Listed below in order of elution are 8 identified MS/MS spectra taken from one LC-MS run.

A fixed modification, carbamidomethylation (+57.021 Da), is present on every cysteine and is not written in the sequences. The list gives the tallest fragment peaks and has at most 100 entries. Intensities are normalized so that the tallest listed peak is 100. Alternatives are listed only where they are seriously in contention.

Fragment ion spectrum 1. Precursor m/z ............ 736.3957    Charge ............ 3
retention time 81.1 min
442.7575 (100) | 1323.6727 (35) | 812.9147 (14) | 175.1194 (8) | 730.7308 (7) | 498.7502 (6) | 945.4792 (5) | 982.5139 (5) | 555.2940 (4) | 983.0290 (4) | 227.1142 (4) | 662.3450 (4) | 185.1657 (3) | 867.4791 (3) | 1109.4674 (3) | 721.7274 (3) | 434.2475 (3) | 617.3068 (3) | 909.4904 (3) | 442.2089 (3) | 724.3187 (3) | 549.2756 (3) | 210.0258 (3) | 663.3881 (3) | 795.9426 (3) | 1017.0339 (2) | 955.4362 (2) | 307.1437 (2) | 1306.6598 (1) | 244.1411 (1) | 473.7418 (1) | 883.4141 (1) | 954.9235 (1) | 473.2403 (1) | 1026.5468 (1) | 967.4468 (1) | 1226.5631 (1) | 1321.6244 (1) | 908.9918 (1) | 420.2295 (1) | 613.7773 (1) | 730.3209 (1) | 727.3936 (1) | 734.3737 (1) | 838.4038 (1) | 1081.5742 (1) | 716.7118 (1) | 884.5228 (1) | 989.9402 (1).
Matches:
- SRFPEHELIVDPQRQTVR - 0.90
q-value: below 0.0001
Organism: Mus musculus
Precursor neutral mass: 2206.165 Da
Order not shown by the fragments: S1-R2, P4-E5, H6-E7, V10-D11, P12-V17
Annotation:
y1	175.1194
y7²⁺	442.7575
y13²⁺	795.9426
y15²⁺	908.9918
b2	244.1411
b5	617.3068
b7	883.4141
b7²⁺	442.2089
b8²⁺	498.7502
b9²⁺	555.2940
b11	1323.6727
b11²⁺	662.3450
b17²⁺	1017.0339
y7-NH3	867.4791
y7-NH3²⁺	434.2475
y9-NH3	1081.5742
b2-NH3	227.1142
b11-NH3	1306.6598

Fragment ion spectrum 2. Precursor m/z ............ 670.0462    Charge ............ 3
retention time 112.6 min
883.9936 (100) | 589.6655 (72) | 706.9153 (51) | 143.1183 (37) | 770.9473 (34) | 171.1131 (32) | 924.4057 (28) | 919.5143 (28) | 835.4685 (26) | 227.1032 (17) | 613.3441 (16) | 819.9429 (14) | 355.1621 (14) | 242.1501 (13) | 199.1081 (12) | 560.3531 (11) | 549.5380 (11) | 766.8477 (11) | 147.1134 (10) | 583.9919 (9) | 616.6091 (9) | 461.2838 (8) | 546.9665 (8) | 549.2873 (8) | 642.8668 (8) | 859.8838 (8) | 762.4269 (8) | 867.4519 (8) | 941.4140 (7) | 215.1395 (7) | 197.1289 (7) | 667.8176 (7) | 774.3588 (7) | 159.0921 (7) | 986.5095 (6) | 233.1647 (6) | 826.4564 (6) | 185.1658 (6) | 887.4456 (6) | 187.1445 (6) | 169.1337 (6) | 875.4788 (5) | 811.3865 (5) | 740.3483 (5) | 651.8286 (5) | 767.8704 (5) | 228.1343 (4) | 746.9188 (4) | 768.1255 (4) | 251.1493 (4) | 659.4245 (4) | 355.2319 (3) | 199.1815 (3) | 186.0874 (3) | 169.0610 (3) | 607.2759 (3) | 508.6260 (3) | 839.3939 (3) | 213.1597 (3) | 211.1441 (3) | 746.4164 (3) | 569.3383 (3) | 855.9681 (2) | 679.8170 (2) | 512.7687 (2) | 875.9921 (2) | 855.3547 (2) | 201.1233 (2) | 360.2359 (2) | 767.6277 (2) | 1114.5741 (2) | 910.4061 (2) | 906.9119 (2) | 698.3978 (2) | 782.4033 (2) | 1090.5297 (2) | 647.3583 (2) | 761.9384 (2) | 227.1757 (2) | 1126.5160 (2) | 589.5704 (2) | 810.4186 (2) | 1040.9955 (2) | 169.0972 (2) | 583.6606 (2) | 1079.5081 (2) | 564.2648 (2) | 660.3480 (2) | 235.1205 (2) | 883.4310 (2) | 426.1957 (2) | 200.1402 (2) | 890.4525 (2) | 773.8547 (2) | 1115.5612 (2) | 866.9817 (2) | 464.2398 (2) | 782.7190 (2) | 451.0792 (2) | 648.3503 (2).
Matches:
- GLAPEQPVTLRSVLRDEK - 0.90
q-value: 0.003
Precursor neutral mass: 2007.117 Da
Order not shown by the fragments: G1-L2, P7-D16
Annotation:
y1	147.1134
y12²⁺	706.9153
y13²⁺	770.9473
y14²⁺	835.4685
y15²⁺	883.9936
y15³⁺	589.6655
y16²⁺	919.5143
y16³⁺	613.3441
b2	171.1131
b3	242.1501
b16²⁺	866.9817
y12-NH3²⁺	698.3978
y13-H2O²⁺	761.9384
y13-NH3²⁺	762.4269
y14-H2O²⁺	826.4564
a2	143.1183
int AP	169.0972
int PV-CO	169.1337
int VL-CO	185.1658
int TL-CO	187.1445
int PV	197.1289
int PE-CO	199.1081
int VT	201.1233
int VL	213.1597
int TL	215.1395
int PE	227.1032
int PEQ	355.1621

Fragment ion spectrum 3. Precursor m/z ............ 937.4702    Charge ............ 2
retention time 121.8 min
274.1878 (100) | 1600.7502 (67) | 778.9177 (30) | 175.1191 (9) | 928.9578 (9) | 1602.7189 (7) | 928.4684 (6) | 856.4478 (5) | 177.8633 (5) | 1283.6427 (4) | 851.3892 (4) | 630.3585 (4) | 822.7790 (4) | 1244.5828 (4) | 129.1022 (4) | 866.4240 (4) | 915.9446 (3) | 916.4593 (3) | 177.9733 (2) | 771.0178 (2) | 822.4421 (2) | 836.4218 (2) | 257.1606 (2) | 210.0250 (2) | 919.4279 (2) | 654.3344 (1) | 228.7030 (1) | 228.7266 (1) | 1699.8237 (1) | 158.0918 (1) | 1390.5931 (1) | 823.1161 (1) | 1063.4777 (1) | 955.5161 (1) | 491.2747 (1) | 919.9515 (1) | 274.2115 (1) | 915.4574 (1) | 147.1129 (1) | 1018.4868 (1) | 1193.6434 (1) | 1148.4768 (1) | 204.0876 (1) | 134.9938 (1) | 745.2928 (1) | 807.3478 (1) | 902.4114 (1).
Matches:
- AMDNMTVRVPEAVADVR - 0.90
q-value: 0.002
Organism: Mus musculus
Precursor neutral mass: 1872.926 Da
Order not shown by the fragments: A1-M2, N4-R8, P10-E11, A12-D15
Annotation:
y1	175.1191
y2	274.1878
y6	630.3585
y8	856.4478
y9	955.5161
y14²⁺	778.9177
y15²⁺	836.4218
b8	919.4279
b9	1018.4868
b11	1244.5828
b15	1600.7502
b16	1699.8237
y1-NH3	158.0918
y2-NH3	257.1606
b7-H2O	745.2928
prec-H2O²⁺	928.4684
prec-NH3²⁺	928.9578

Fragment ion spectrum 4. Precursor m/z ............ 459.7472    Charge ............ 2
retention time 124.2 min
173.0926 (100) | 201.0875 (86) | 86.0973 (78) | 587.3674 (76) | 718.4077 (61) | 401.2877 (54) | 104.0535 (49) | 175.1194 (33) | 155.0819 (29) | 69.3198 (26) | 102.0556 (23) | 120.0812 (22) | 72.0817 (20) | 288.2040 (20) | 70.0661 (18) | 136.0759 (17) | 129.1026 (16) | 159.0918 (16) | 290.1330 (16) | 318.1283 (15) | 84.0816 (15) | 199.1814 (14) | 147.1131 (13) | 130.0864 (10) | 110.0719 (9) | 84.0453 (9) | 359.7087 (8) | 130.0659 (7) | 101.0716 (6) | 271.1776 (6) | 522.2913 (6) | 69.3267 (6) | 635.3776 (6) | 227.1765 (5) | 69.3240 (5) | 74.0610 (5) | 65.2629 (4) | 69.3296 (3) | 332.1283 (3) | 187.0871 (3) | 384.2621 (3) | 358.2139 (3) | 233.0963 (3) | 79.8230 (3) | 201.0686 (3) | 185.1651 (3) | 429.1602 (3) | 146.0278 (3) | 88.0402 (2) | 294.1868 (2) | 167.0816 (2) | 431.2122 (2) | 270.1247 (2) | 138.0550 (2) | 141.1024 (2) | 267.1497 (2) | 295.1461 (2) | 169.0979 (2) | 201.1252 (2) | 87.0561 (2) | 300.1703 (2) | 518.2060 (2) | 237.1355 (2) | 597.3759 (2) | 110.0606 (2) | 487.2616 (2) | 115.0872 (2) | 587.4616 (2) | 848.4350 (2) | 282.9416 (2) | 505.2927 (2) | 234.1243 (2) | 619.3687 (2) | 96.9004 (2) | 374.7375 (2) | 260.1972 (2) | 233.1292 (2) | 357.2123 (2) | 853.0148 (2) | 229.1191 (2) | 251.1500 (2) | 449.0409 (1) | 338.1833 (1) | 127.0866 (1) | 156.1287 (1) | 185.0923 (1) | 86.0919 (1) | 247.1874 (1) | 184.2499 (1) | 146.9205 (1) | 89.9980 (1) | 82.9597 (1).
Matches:
- AEMWLIR - 0.99
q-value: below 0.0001
Precursor neutral mass: 917.480 Da
Order not shown by the fragments: A1-E2
Annotation:
y1	175.1194
y2	288.2040
y3	401.2877
y4	587.3674
y4²⁺	294.1868
y5	718.4077
y5²⁺	359.7087
b2	201.0875
b3	332.1283
b4	518.2060
y2-NH3	271.1776
y3-NH3	384.2621
a2	173.0926
int LI-CO	199.1814
int LI	227.1765
int MW-CO	290.1330
int WL	300.1703
int MW	318.1283
int MWL	431.2122
immonium E-H2O	84.0453
immonium L/I	86.0973
immonium E	102.0556
immonium M	104.0535
immonium W	159.0918

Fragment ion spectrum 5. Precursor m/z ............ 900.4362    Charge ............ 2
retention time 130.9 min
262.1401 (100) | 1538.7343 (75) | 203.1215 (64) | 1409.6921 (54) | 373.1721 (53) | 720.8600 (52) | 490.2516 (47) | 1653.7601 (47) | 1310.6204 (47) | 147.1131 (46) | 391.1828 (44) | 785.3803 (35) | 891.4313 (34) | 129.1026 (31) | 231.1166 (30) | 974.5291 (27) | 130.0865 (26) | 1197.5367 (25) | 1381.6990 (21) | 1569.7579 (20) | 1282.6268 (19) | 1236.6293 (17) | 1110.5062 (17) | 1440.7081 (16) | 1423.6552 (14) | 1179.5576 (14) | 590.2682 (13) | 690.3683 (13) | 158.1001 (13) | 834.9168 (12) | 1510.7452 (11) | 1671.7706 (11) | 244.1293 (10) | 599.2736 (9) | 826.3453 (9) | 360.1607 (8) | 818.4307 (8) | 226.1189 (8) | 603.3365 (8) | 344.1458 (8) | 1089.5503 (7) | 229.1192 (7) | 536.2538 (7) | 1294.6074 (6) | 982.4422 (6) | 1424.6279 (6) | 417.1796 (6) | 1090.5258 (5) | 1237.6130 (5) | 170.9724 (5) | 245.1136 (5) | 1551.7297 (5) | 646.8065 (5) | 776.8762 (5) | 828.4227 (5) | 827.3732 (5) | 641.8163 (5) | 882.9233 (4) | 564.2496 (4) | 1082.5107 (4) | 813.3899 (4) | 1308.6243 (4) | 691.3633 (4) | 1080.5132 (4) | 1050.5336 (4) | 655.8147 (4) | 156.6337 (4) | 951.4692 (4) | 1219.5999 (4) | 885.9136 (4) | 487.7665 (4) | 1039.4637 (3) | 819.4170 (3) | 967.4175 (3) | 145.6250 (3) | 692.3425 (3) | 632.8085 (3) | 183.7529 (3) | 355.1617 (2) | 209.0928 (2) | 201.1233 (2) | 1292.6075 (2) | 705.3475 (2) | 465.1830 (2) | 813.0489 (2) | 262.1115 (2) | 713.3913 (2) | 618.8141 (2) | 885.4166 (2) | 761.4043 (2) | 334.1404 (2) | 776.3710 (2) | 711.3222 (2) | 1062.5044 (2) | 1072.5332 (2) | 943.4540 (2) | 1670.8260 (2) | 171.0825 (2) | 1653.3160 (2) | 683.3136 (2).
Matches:
- MVEGFFDRGASIVEDK - 0.99
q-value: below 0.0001
Organism: Mus musculus
Precursor neutral mass: 1798.858 Da
Order not shown by the fragments: none
Annotation:
y1	147.1131
y2	262.1401
y3	391.1828
y4	490.2516
y5	603.3365
y6	690.3683
y7	761.4043
y8	818.4307
y9	974.5291
y9²⁺	487.7665
y10	1089.5503
y11	1236.6293
y11²⁺	618.8141
y13	1440.7081
y13²⁺	720.8600
y14	1569.7579
y14²⁺	785.3803
y15²⁺	834.9168
b2	231.1166
b3	360.1607
b4	417.1796
b5	564.2496
b6	711.3222
b7	826.3453
b8	982.4422
b9	1039.4637
b10	1110.5062
b11	1197.5367
b11²⁺	599.2736
b12	1310.6204
b12²⁺	655.8147
b13	1409.6921
b13²⁺	705.3475
b14	1538.7343
b15	1653.7601
y1-H2O	129.1026
y1-NH3	130.0865
y2-H2O	244.1293
y2-NH3	245.1136
y3-H2O	373.1721
y10-NH3	1072.5332
y11-NH3	1219.5999
y14-H2O²⁺	776.3710
y14-NH3²⁺	776.8762
b11-H2O²⁺	590.2682
b12-H2O	1292.6075
b12-H2O²⁺	646.8065
a2	203.1215
a5	536.2538
a10	1082.5107
a12	1282.6268
a13	1381.6990
a14	1510.7452
prec-H2O²⁺	891.4313
int SI	201.1233
int VE	229.1192
int EGF	334.1404
int VED	344.1458

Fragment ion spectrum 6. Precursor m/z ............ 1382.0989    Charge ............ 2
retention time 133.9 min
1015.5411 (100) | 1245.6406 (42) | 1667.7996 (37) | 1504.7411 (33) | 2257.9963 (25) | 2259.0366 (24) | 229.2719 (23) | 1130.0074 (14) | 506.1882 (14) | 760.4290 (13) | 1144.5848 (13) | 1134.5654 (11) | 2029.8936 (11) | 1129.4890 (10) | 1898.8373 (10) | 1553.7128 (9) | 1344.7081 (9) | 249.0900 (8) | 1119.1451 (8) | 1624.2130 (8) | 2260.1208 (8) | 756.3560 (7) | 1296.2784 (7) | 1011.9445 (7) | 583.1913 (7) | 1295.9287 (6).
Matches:
- M(+15.99)TEQPMMCAYCVTEPSAGSDVAAIK - 0.90
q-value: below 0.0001
Organism: Mus musculus
Precursor neutral mass: 2762.183 Da
Order not shown by the fragments: M1-T2, E3-Q4, P5-M6, C8-A9, P15-A17, G18-K25
Annotation:
y8	760.4290
y11	1015.5411
y12	1144.5848
y13	1245.6406
y14	1344.7081
y15	1504.7411
y16	1667.7996
y18	1898.8373
y19	2029.8936
y21	2257.9963
y21²⁺	1129.4890
b2	249.0900
b4	506.1882

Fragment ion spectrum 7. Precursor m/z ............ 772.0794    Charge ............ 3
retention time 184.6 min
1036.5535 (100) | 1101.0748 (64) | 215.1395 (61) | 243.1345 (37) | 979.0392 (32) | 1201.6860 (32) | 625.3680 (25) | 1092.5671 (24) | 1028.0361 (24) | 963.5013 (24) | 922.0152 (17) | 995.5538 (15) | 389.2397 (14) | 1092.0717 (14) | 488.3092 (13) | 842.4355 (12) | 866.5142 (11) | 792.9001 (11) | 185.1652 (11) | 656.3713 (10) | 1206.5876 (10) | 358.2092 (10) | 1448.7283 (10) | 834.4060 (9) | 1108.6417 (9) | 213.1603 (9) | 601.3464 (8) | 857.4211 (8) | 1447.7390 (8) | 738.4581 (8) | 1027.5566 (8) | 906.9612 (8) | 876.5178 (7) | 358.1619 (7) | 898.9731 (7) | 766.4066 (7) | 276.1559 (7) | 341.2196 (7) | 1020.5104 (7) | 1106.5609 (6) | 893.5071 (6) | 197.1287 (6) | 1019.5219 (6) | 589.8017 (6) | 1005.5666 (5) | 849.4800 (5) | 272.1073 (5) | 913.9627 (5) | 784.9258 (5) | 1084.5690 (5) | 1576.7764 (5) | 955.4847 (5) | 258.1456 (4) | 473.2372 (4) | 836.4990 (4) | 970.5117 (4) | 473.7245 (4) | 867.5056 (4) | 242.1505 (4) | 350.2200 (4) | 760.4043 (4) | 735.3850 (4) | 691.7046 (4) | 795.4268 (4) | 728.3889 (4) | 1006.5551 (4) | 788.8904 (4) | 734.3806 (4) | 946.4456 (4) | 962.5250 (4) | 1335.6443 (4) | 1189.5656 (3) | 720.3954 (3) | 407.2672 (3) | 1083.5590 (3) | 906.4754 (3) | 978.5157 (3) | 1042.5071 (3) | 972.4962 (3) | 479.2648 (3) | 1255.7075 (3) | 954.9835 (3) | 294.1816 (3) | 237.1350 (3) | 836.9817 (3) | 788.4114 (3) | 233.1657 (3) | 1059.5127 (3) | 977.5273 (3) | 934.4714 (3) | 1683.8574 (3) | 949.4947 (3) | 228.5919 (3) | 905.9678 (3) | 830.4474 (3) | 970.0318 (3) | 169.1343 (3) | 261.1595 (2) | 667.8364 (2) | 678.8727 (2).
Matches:
- IEDNGNFRLFLEQIHVLEK - 0.99
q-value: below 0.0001
Precursor neutral mass: 2313.216 Da
Order not shown by the fragments: N6-R8
Annotation:
y2	276.1559
y3	389.2397
y4	488.3092
y5	625.3680
y6	738.4581
y7	866.5142
y8	995.5538
y9	1108.6417
y10	1255.7075
y14²⁺	893.5071
y15²⁺	922.0152
y16²⁺	979.0392
y17²⁺	1036.5535
y18²⁺	1101.0748
y18³⁺	734.3806
b2	243.1345
b3	358.1619
b8	946.4456
b8²⁺	473.7245
b9	1059.5127
b10	1206.5876
b12	1448.7283
b13	1576.7764
b13²⁺	788.8904
b15²⁺	913.9627
b16²⁺	963.5013
b18²⁺	1084.5690
y2-H2O	258.1456
y7-NH3	849.4800
y8-NH3	978.5157
y16-H2O²⁺	970.0318
y16-NH3²⁺	970.5117
y17-H2O²⁺	1027.5566
y17-NH3²⁺	1028.0361
y18-H2O²⁺	1092.0717
y18-NH3²⁺	1092.5671
b9-NH3	1042.5071
b10-NH3	1189.5656
b16-NH3²⁺	954.9835
a2	215.1395
prec-NH3³⁺	766.4066
int VL-CO	185.1652
int VL	213.1603
int LF-CO	233.1657
int HV	237.1350
int QI	242.1505
int LF	261.1595
int IHV	350.2200
int HVLE	479.2648
b16-NH3²⁺ M+1	955.4847
Likely also present: GTMLGKIEFEGQSVDFVDPNK [z=3] - y3 358.2092, y4 473.2372, b8 830.4474, y7 834.4060, b10 1106.5609

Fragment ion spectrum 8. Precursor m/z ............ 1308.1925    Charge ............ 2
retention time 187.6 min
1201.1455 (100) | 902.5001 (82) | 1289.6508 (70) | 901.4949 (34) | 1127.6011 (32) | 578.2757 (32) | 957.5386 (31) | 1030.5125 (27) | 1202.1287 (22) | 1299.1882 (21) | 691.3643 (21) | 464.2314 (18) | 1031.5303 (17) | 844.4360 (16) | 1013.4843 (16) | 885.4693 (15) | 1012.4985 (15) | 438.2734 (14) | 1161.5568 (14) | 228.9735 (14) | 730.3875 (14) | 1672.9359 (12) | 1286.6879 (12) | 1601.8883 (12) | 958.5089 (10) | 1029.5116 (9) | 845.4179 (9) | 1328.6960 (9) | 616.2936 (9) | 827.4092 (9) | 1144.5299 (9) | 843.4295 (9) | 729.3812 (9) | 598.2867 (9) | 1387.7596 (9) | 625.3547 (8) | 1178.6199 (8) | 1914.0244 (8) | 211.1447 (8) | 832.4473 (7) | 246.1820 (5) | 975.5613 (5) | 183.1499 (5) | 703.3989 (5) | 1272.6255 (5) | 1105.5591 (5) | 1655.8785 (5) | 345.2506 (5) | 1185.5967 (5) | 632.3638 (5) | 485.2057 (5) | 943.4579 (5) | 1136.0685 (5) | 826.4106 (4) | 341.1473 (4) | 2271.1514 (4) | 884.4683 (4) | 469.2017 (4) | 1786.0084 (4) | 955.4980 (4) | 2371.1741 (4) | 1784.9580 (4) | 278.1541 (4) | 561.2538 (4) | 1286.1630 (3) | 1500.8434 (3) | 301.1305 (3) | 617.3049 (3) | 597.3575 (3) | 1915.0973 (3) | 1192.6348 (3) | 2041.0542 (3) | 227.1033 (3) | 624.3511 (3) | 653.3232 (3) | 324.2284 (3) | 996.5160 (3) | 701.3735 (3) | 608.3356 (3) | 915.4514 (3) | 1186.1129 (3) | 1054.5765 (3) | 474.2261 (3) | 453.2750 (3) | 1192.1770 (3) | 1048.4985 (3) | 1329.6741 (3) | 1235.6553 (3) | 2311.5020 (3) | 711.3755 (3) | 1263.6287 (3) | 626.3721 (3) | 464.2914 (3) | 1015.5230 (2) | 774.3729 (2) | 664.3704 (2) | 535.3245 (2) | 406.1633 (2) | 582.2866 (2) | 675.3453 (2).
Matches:
- VDFPQDQLATLTGRIQEAGTEVVK - 0.99
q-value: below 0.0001
Organism: Mus musculus
Precursor neutral mass: 2614.370 Da
Order not shown by the fragments: V1-D2, P4-D6, G13-I15, T20-E21, V23-K24
Annotation:
y2	246.1820
y3	345.2506
y6	632.3638
y7	703.3989
y8	832.4473
y13	1387.7596
y14	1500.8434
y15	1601.8883
y16	1672.9359
y17	1786.0084
y18²⁺	957.5386
y21²⁺	1127.6011
y22²⁺	1201.1455
b8	943.4579
b12	1329.6741
b15	1655.8785
b19	2041.0542
b21	2271.1514
b21²⁺	1136.0685
b22²⁺	1185.5967
y22-NH3²⁺	1192.6348
b19-NH3²⁺	1012.4985
prec-H2O²⁺	1299.1882
int PQD	341.1473
int PQDQL	582.2866
int PQDQLA	653.3232

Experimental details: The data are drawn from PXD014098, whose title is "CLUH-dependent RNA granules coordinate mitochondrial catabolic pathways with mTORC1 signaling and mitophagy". The origin of the sample is Mus musculus. Experimental condition: material: primary hepatocytes; genotype: liver-specific Cluh knockout. Digestion protease: trypsin. Instrument and fragmentation method: Q Exactive, HCD.